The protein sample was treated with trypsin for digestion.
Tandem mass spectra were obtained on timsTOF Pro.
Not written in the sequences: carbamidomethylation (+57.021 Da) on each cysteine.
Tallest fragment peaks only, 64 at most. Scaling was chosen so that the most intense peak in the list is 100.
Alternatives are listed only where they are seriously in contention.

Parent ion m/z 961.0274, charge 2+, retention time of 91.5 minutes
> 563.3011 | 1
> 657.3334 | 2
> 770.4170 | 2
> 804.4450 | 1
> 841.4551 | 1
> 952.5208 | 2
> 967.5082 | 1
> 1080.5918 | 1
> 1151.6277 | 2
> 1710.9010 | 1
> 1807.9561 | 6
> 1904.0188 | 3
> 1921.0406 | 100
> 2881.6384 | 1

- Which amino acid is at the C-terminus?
  Residue: lysine (K).

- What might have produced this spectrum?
  LPFGNQLALYQILESSK
Probability: 0.99

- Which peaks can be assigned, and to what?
  563.30: y5
804.45: y7
967.51: y8
1080.59: y9
1151.63: y10
1710.90: y15
1807.96: y16
657.33: b6
770.42: b7
841.46: b8
1921.04: precursor